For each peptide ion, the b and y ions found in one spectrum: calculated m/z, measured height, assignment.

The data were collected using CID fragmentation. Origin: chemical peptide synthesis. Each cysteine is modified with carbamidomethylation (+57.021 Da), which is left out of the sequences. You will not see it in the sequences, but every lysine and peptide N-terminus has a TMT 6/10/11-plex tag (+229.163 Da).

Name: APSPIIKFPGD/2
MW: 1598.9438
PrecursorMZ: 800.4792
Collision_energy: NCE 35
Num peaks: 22
288.119 2 y3+
301.207 24 b1+
398.260 1 b2+
435.187 3 y4+
485.292 7 b3+
558.337 2 y8++
582.345 2 b4+
583.389 46 b7++
650.379 11 y10++
656.923 100 b8++
695.429 12 b5+
705.450 5 b9++
733.960 15 b10++
792.445 13 y5+
808.513 5 b6+
905.529 10 y6+
1018.613 2 y7+
1115.666 12 y8+
1165.771 2 b7+
1202.698 2 y9+
1299.751 39 y10+
1312.839 2 b8+

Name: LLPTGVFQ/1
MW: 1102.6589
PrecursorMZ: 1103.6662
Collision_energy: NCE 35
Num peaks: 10
343.254 16 b1+
450.235 1 y4+
456.338 64 b2+
553.391 2 b3+
648.335 48 y6+
654.439 15 b4+
711.460 39 b5+
761.419 30 y7+
810.529 98 b6+
957.597 100 b7+

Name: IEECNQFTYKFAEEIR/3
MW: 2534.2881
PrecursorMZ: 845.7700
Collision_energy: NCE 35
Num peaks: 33
288.203 20 y2+
343.254 7 b1+
417.246 6 y3+
472.297 13 b2+
546.288 3 y4+
561.329 2 y7++
601.339 12 b3+
617.325 6 y5+
642.861 7 y8++
693.385 7 y9++
761.370 7 b4+
764.394 12 y6+
766.919 5 y10++
830.948 6 y11++
875.413 6 b5+
886.458 15 b10++
887.970 5 y12++
959.992 13 b11++
967.985 19 y13++
995.511 20 b12++
1003.472 11 b6+
1032.507 19 y14++
1060.032 44 b13++
1097.028 32 y15++
1121.652 5 y7+
1124.553 100 b14++
1150.540 5 b7+
1181.095 24 b15++
1251.588 3 b8+
1284.715 5 y8+
1385.763 5 y9+
1414.651 2 b9+
1532.831 3 y10+